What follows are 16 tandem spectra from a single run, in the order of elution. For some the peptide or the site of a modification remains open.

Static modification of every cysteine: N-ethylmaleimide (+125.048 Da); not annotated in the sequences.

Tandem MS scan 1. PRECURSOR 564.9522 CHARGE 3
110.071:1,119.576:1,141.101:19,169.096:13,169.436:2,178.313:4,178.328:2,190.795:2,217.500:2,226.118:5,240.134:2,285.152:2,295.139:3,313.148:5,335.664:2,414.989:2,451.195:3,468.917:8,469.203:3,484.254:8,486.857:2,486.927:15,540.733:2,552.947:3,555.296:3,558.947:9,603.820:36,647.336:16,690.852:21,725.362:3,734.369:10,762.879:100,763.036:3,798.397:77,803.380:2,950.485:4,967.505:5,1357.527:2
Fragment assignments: a2 (141.101) | b2 (169.096) | b3 (226.118) | int. PAA (240.134) | b4-H2O (295.139) | b4 (313.148) | b6-H2O (469.203) | y9^2+ (484.254) | y11^2+ (555.296) | p-H2O^3+ (558.947) | y12^2+ (603.820) | y13^2+ (647.336) | y14^2+ (690.852) | y15-H2O^2+ (725.362) | y15^2+ (734.369) | y16^2+ (762.879) | y9-NH3 (950.485) | y9 (967.505)
Peptide candidates:
  APGSSSPAAPGEGAQRPR 0.90
PTMs: none
Explained intensity: 66%
Organism: Rhodotorula toruloides
Order not fixed by the main ion series: A1-P2, P10-R18

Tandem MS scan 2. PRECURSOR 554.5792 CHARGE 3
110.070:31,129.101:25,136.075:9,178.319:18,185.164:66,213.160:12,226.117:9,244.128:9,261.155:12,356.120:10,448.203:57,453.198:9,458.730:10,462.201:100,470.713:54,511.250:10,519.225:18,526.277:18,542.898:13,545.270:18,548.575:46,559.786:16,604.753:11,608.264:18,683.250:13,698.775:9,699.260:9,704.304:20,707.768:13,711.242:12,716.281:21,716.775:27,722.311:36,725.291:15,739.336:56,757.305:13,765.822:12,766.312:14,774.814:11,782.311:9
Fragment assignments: immonium H (110.070) | y1-H2O (129.101) | immonium Y (136.075) | a2 (185.164) | b2 (213.160) | y2-NH3 (244.128) | y2 (261.155) | b7-H2O^2+ (453.198) | b7^2+ (462.201) | y4 (511.250) | b8^2+ (519.225) | p-H2O^3+ (548.575) | y5-NH3 (608.264) | y11-H2O^2+ (716.281) | y11-NH3^2+ (716.775) | y6-NH3 (722.311) | y11^2+ (725.291) | y6 (739.336) | y12-H2O^2+ (765.822) | y12-NH3^2+ (766.312) | y12^2+ (774.814)
Peptide candidates:
  LVDYDRHNNSYNK + an aluminium ion in place of three protons (+23.958 Da) (site open) 0.90

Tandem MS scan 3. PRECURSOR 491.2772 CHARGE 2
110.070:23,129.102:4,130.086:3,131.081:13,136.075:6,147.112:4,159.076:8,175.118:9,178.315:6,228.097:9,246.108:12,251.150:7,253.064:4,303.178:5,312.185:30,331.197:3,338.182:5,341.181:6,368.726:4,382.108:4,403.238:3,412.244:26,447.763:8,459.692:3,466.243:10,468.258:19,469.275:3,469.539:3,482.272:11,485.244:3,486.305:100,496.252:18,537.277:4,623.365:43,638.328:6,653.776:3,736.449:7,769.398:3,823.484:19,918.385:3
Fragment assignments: immonium H (110.070) | a2 (131.081) | b2 (159.076) | y1 (175.118) | b3-H2O (228.097) | b3 (246.108) | int. LH (251.150) | y5-H2O^2+ (303.178) | y5^2+ (312.185) | int. SLH (338.182) | b4-H2O (341.181) | y6^2+ (368.726) | y7-H2O^2+ (403.238) | y7^2+ (412.244) | y8^2+ (447.763) | a5 (468.258) | y4-NH3 (469.275) | p-H2O^2+ (482.272) | y4 (486.305) | b5 (496.252) | y5 (623.365) | y6 (736.449) | y7 (823.484)
Peptide candidates:
  SASLHPITR 0.99
PTMs: none
Explained intensity: 84%
Order not fixed by the main ion series: P6-T8

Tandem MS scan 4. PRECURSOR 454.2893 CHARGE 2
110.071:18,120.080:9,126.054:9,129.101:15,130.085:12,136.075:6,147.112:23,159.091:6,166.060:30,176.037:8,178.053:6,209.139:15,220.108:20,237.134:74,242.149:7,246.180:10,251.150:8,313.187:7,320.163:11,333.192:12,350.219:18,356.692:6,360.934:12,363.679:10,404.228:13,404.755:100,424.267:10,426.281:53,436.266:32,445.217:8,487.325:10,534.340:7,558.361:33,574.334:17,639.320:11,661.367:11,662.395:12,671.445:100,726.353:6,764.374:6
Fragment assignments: immonium H (110.071) | y1-H2O (129.101) | y1-NH3 (130.085) | y1 (147.112) | a2 (209.139) | b2 (237.134) | int. LQ (242.149) | y2 (246.180) | int. HL (251.150) | int. ALQ (313.187) | b3 (350.219) | y7^2+ (404.755) | y4 (487.325) | b5 (534.340) | y5 (558.361) | b6 (662.395) | y6 (671.445)
Peptide candidates:
  VHLALQVK 0.99
PTMs: none
Explained intensity: 60%
Order not fixed by the main ion series: none

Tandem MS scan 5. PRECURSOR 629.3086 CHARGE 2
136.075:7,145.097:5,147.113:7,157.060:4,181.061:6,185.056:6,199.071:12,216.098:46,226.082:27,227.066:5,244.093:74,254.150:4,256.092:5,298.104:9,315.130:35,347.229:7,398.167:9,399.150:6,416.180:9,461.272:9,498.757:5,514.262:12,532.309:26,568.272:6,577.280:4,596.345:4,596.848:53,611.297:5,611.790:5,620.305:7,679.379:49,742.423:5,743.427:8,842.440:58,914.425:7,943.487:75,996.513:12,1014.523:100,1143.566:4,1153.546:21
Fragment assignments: immonium Y (136.075) | y1 (147.113) | a2 (216.098) | b2-H2O (226.082) | b2-NH3 (227.066) | b2 (244.093) | b3-NH3 (298.104) | b3 (315.130) | y3 (347.229) | b4-H2O (398.167) | b4-NH3 (399.150) | b4 (416.180) | y4 (461.272) | y9-H2O^2+ (498.757) | y5 (532.309) | p-H2O^2+ (620.305) | y6 (679.379) | y7 (842.440) | y8 (943.487) | y9-H2O (996.513) | y9 (1014.523) | y10 (1143.566)
Peptide candidates:
  NQ[Deamidated]ATYFANTVK 0.60
  N[Deamidated]QATYFANTVK 0.35
Too few site-determining ions to place the modification firmly.

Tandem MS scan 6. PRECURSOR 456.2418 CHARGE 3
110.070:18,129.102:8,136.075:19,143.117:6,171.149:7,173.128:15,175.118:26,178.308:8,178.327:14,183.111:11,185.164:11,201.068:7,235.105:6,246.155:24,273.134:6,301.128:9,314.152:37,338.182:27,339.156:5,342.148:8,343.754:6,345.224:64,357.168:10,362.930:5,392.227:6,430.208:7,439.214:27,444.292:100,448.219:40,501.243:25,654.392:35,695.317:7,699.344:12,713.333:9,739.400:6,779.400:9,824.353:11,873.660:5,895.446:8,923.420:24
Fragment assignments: immonium H (110.070) | immonium Y (136.075) | a2 (173.128) | y1 (175.118) | b2-H2O (183.111) | y2 (246.155) | int. HY-CO (273.134) | int. HY (301.128) | b3 (338.182) | y3 (345.224) | b6^2+ (357.168) | y4 (444.292) | b4 (501.243) | y6 (654.392) | b6-H2O (695.317) | b6 (713.333) | b7 (824.353) | b8 (923.420)
Peptide candidates:
  SIHYPDE[Dehydrated]VVVAR 0.80
  SIHYPD[Dehydrated]EVVVAR 0.10
Too few site-determining ions to place the modification firmly.

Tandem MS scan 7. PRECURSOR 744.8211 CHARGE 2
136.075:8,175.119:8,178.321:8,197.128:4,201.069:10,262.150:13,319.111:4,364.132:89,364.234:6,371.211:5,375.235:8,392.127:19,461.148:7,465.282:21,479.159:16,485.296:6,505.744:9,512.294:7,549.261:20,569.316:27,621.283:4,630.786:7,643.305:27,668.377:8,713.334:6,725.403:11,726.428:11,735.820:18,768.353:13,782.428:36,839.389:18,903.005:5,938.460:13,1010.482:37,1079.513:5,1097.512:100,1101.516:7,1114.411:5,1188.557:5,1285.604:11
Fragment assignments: immonium Y (136.075) | y1 (175.119) | a1 (201.069) | y2 (262.150) | a2 (364.132) | y3 (375.235) | b2 (392.127) | b3-H2O (461.148) | b3 (479.159) | y9^2+ (505.744) | y4 (512.294) | y10^2+ (549.261) | y5 (569.316) | y11^2+ (630.786) | y6 (668.377) | y7 (725.403) | p-H2O^2+ (735.820) | y8 (782.428) | y9 (1010.482) | y10-H2O (1079.513) | y10 (1097.512) | b9 (1114.411)
Peptide candidates:
  CYSCGGVGHLSR 0.99
PTMs: only the fixed ones
Explained intensity: 73%
Order not fixed by the main ion series: none

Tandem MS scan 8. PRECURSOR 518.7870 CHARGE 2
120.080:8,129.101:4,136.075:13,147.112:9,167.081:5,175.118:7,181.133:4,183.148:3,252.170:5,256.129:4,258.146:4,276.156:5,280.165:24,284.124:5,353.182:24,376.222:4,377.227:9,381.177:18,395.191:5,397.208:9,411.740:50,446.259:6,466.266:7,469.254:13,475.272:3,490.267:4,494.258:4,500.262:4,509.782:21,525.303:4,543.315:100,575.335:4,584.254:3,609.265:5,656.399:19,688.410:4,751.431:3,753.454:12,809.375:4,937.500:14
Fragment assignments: y1-H2O (129.101) | y1 (147.112) | int. S[Dehydrated]P (167.081) | a3 (256.129) | y2-H2O (258.146) | y2 (276.156) | int. S[Dehydrated]PI (280.165) | b3 (284.124) | a4 (353.182) | y7^2+ (377.227) | b4 (381.177) | int. DS[Dehydrated]PI (395.191) | int. PGLE (397.208) | y8^2+ (411.740) | y4 (446.259) | a5 (466.266) | y9^2+ (469.254) | b5 (494.258) | p-H2O^2+ (509.782) | y5-H2O (525.303) | y5 (543.315) | y6 (656.399) | y7 (753.454) | y9 (937.500)
Peptide candidates:
  VDS[Dehydrated]PIPGLEK 0.70
  VD[Dehydrated]SPIPGLEK 0.20
Too few site-determining ions to place the modification firmly.

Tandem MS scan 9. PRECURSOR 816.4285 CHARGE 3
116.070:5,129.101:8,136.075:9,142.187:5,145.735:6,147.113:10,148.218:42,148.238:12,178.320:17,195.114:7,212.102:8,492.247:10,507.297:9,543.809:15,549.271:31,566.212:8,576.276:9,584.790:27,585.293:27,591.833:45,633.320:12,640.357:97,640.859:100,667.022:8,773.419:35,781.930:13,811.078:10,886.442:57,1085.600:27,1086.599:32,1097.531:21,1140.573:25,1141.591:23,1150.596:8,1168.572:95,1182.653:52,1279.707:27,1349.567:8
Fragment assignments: y1-H2O (129.101) | y1 (147.113) | int. PP (195.114) | int. PN (212.102) | b9^2+ (492.247) | b10^2+ (549.271) | b11-NH3^2+ (576.276) | b11^2+ (584.790) | b11^2+ 13C (585.293) | y11^2+ (591.833) | b12^2+ (633.320) | y12^2+ (640.357) | y12^2+ 13C (640.859) | y7 (773.419) | b8 (886.442) | y10 (1085.600) | y10 13C (1086.599) | b10 (1097.531) | a11 (1140.573) | b11 (1168.572) | y11 (1182.653) | y12 (1279.707)
Peptide candidates:
  PFVRPSSDPNAPPPSKPPTMSLK 0.90
PTMs: none
Explained intensity: 79%
Order not fixed by the main ion series: P1-D8, P14-K16, P17-L22

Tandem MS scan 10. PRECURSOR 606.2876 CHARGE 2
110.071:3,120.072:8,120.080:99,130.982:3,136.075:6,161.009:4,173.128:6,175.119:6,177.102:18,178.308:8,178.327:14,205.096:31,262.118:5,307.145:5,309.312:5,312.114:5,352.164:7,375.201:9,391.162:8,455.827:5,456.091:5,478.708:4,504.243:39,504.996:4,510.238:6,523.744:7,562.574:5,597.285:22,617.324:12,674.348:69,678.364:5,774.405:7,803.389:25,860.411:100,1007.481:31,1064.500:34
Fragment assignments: immonium F (120.080) | y1 (175.119) | a2 (177.102) | b2 (205.096) | int. GFG (262.118) | b3 (352.164) | y3 (375.201) | int. GFGE (391.162) | y4 (504.243) | y10-H2O^2+ (523.744) | p-H2O^2+ (597.285) | y5 (617.324) | y6 (674.348) | y7 (803.389) | y8 (860.411) | y9 (1007.481) | y10 (1064.500)
Peptide candidates:
  FGFGEGIEAER 0.99
PTMs: none
Explained intensity: 83%
Order not fixed by the main ion series: A9-E10

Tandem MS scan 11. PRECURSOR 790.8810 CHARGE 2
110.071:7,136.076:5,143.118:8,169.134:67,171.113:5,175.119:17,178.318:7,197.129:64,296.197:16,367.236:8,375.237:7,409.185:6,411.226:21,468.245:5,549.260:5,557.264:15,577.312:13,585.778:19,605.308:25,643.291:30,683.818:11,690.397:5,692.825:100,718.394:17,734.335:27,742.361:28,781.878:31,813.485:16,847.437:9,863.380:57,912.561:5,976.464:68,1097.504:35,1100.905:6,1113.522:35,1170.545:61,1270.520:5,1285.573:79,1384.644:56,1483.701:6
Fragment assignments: immonium H (110.071) | a2 (169.134) | y1 (175.119) | b2 (197.129) | b3 (296.197) | y3 (375.237) | int. VDGH (409.185) | b4 (411.226) | b5 (468.245) | y8^2+ (557.264) | a6 (577.312) | y9^2+ (585.778) | b6 (605.308) | y10^2+ (643.291) | y11-H2O^2+ (683.818) | a7 (690.397) | y11^2+ (692.825) | b7 (718.394) | y5 (734.335) | y12^2+ (742.361) | p-H2O^2+ (781.878) | b8 (847.437) | y6 (863.380) | y7 (976.464) | y8 (1113.522) | y9 (1170.545) | y10 (1285.573) | y11 (1384.644) | y12 (1483.701)
Peptide candidates:
  PVVDGHLECMSIR 0.99
PTMs: only the fixed ones
Explained intensity: 90%
Order not fixed by the main ion series: C9-M10, S11-I12

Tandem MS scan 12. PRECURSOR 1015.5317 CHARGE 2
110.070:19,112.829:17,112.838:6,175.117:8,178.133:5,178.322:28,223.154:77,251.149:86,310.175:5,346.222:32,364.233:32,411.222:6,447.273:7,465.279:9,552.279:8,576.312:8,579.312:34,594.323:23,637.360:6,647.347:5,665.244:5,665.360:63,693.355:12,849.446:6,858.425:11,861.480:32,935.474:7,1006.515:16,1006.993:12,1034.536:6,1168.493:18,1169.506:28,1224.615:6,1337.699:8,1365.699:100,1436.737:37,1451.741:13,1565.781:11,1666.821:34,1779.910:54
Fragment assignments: immonium H (110.070) | a2 (223.154) | b2 (251.149) | y2 (310.175) | b3-H2O (346.222) | b3 (364.233) | y3 (411.222) | b4-H2O (447.273) | b4 (465.279) | b5-H2O (576.312) | y5 (579.312) | b5 (594.323) | a6 (637.360) | b6-H2O (647.347) | b6 (665.360) | y6 (693.355) | b8 (849.446) | y8 (935.474) | p-H2O^2+ (1006.515) | b11 (1224.615) | b12 (1337.699) | y12 (1365.699) | y13 (1436.737) | b13 (1451.741) | y14 (1565.781) | y15 (1666.821) | y16 (1779.910)
Peptide candidates:
  HIITEAPSFVELNPATYK 0.99
PTMs: none
Explained intensity: 80%
Order not fixed by the main ion series: H1-I2, P7-S8, F9-V10, P14-A15, Y17-K18

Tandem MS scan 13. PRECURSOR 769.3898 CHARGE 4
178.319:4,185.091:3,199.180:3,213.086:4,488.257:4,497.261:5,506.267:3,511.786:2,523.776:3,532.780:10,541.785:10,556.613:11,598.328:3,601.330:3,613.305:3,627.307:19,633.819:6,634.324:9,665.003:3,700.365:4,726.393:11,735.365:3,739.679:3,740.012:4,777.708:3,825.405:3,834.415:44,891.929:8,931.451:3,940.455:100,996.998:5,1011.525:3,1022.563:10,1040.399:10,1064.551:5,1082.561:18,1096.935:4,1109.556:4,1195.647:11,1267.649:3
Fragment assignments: int. PS (185.091) | int. PD (213.086) | b9-H2O^2+ (497.261) | b9^2+ (506.267) | y9^2+ (511.786) | b10-H2O^2+ (532.780) | b10^2+ (541.785) | y16^3+ (556.613) | b11^2+ (598.328) | b5 (613.305) | y18^3+ (627.307) | y19^3+ (665.003) | y6 (700.365) | b6 (726.393) | y14^2+ (735.365) | y16-H2O^2+ (825.405) | y16^2+ (834.415) | y17^2+ (891.929) | y18-H2O^2+ (931.451) | y18^2+ (940.455) | y19^2+ (996.998) | b9 (1011.525) | y9 (1022.563) | b10-H2O (1064.551) | b10 (1082.561) | b11 (1195.647)
Peptide candidates:
  SFHLQLPSTALPDPTSDSASPPKPEEGLR 0.90
PTMs: none
Explained intensity: 83%
Order not fixed by the main ion series: S1-Q5, P7-T9, P14-T15, S16-S20, P21-K23, P24-R29

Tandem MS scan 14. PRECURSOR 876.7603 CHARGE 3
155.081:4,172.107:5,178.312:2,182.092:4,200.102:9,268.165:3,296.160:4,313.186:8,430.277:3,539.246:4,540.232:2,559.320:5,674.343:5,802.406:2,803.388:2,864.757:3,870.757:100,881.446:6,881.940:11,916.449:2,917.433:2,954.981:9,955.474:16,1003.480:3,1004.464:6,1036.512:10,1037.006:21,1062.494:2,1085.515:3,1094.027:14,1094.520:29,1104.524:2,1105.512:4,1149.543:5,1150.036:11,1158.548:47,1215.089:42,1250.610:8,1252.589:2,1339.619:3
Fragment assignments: a2 (172.107) | b2-H2O (182.092) | b2 (200.102) | b3-NH3 (296.160) | b3 (313.186) | y4 (430.277) | b5-NH3 (539.246) | y5 (559.320) | y6 (674.343) | y7 (802.406) | p-H2O^3+ (870.757) | y16^2+ (881.940) | y8 (917.433) | y17^2+ (955.474) | y9 (1004.464) | y18^2+ (1037.006) | b9-NH3 (1062.494) | y19-H2O^2+ (1085.515) | y19^2+ (1094.520) | y10 (1105.512) | y20-H2O^2+ (1149.543) | y20-NH3^2+ (1150.036) | y20^2+ (1158.548) | y21^2+ (1215.089) | y22^2+ (1250.610) | y11 (1252.589) | y12 (1339.619)
Peptide candidates:
  QAIQDYFGRPLSFTSN[Deamidated]QDEAIAR 0.65
  QAIQDYFGRPLSFTSNQ[Deamidated]DEAIAR 0.30
Too few site-determining ions to place the modification firmly.

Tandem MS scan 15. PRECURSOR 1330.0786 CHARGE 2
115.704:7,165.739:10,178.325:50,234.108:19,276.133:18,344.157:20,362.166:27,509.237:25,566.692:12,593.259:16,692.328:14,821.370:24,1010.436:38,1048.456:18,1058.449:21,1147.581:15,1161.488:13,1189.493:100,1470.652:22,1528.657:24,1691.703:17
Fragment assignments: y2 (234.108) | int. FQ (276.133) | y3-H2O (344.157) | y3 (362.166) | y4 (509.237) | b19^2+ (1010.436) | b10 (1058.449) | a11 (1161.488) | b11 (1189.493) | y13 (1470.652) | b15 (1528.657) | b16 (1691.703)
Peptide candidates:
  ASDSGVFEHQMPGGQYTNLMFQSQ 0.90
PTMs: none
Explained intensity: 68%
Order not fixed by the main ion series: A1-Q10, P12-Q15, T17-L19, S23-Q24

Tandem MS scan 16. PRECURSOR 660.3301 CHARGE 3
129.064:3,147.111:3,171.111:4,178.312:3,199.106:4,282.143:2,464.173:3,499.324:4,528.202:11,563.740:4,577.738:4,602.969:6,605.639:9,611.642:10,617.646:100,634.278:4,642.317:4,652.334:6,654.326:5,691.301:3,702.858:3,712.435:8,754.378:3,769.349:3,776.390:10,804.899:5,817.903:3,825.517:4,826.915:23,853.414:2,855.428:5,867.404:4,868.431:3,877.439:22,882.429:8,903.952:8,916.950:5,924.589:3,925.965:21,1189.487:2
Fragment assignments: b2 (129.064) | y1 (147.111) | y5 (499.324) | y17^3+ (617.646) | y12^2+ (652.334) | p-H2O^3+ (654.326) | y13^2+ (702.858) | y7 (712.435) | y14^2+ (776.390) | y15-H2O^2+ (817.903) | y8 (825.517) | y15^2+ (826.915) | y16-H2O^2+ (868.431) | y16^2+ (877.439) | y9 (924.589) | y17^2+ (925.965)
Peptide candidates:
  GAPTTFTPEDVLNVGPVVK + a calcium ion in place of two protons (+37.947 Da) (site open) 0.90

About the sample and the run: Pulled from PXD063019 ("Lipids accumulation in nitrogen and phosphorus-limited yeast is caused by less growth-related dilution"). Organisms in this study: Yarrowia lipolytica and Rhodotorula toruloides. The protein sample was treated with trypsin for digestion. The experiment used HCD for fragmentation.